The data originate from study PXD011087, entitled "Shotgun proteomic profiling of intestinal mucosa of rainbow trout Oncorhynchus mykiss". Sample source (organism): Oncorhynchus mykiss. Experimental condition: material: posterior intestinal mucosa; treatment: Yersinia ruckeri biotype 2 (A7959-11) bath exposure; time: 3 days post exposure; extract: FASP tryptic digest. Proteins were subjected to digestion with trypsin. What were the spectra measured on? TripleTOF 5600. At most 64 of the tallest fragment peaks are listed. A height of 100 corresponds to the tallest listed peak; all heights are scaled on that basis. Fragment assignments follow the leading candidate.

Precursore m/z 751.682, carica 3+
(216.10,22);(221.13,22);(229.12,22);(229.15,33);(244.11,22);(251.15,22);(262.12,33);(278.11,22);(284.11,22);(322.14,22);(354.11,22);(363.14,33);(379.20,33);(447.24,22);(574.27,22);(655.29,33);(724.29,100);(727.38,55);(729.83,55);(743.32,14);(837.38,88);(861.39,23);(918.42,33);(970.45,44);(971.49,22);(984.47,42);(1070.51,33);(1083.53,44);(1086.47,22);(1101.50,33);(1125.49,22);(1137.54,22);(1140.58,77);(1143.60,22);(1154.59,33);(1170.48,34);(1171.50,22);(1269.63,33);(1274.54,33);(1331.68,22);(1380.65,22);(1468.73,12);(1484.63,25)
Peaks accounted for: 727.38 y6, 970.45 y8 +DQ, 1083.53 y9 +I, 1140.58 y10 +G, 1269.63 y11 +E, 724.29 b6, 837.38 b7 +L, 984.47 b8 +F, 1170.48 b10 +EG, 363.14 b3-H2O
Assignment: HENEVDLFEGIDQNESIHK
Posterior probability: 0.90
PTMs: none
Molecular formula: C96H145N27O36
Explained intensity: 40%
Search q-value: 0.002
Protein match: Prostaglandin E synthase 3 (GSONMT00076298001, A0A060WHY1)
Residues: 67-85
Species: Oncorhynchus mykiss